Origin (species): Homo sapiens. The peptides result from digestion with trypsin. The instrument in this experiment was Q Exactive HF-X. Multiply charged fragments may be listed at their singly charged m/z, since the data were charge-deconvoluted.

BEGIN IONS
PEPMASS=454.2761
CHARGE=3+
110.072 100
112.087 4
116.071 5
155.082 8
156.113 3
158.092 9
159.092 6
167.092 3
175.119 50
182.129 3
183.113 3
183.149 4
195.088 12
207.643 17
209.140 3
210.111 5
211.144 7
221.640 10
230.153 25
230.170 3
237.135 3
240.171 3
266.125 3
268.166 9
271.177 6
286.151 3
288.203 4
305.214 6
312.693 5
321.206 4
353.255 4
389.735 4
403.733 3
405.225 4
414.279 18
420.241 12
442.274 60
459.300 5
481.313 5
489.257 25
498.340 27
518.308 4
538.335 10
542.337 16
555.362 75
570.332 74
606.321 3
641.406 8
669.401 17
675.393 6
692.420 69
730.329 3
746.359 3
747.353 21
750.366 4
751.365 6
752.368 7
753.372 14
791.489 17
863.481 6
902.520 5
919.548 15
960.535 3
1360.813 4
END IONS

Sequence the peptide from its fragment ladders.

The precursor at m/z 454.2761, charge 3+, has a neutral mass of 1359.806 Da.

Stepping through the y ions from the C-terminus, beginning from water plus a proton (19.018):
y1 175.119: +156.101 = R
y2 288.203: +113.084 = L/I
y4 498.340: +210.137 = possibly L/I + P (order not shown)
y5 555.362: +57.022 = G
y6 692.420: +137.058 = H
y7 791.489: +99.069 = V
y8 919.548: +128.059 = Q
What is left from the last y ion to MH+: 441.27 = H with the terminal +304.21

Reading from the N-terminal end, the b series starts at a proton (1.007):
b1 442.274: +441.267 = H with the terminal +304.21
b2 570.332: +128.058 = Q
b3 669.401: +99.069 = V
b5 863.481: +194.080 = possibly G + H (order not shown)
b6 960.535: +97.054 = P
Delta mass, final b ion to full peptide (MH+ minus water): 382.27 = a gap (residues unknown)

Given the precursor mass, the b ion at 960.535 and the y ion at 288.203 break bonds that are 113.08 apart: L/I

The matched sequence, (+304.21)-HQVHGPLLR, has a theoretical mass of 1359.806 Da. The ladders do not distinguish L from I.

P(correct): 99%
Annotation:
imm(H): 110.07
imm(R-NH3): 112.09
internal GP: 155.08
y1-NH3+: 158.09
internal HG-CO: 167.09
y1+: 175.12
internal PL-CO: 183.15
internal HG: 195.09
internal VH-CO: 209.14
internal PL: 211.14
b1++: 221.64
internal VH: 237.14
internal GPL: 268.17
y2-NH3+: 271.18
y2+: 288.20
tag ion: 305.21
b4++: 403.73
internal HGPL: 405.23
a1+: 414.28
b1+: 442.27
y4-NH3+: 481.31
y4+: 498.34
y5-NH3+: 538.34
a2+: 542.34
y5+: 555.36
b2+: 570.33
a3+: 641.41
b3+: 669.40
y6-NH3+: 675.39
y6+: 692.42
y7+: 791.49
b5+: 863.48
y8-NH3+: 902.52
y8+: 919.55
b6+: 960.54
precursor+: 1360.81